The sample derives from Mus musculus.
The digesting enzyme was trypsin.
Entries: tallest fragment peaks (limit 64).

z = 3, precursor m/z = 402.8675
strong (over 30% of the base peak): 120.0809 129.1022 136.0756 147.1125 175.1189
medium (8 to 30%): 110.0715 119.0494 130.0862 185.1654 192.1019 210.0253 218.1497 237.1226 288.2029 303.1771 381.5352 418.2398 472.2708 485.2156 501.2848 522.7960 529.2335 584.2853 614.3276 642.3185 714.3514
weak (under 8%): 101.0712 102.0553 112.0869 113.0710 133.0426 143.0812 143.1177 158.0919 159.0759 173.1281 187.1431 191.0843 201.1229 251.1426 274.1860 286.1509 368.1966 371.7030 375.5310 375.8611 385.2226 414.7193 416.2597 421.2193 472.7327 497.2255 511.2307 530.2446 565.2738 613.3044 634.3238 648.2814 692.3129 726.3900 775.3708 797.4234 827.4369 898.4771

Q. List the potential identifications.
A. {"ERENLM(+15.99)GSVR": "very strong, 99%"}

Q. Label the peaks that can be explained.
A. {"a1": 102.0553, "imm R-NH3": 112.0869, "y1-NH3": 158.0919, "y1": 175.1189, "y2": 274.1860, "b2": 286.1509, "p-CH4SO^3": 381.5352, "y4": 418.2398, "b4-H2O": 511.2307, "b4": 529.2335, "y5": 565.2738, "a5": 614.3276, "b5": 642.3185, "y7-NH3": 775.3708}

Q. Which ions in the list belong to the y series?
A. y1, y2, y4 and y5.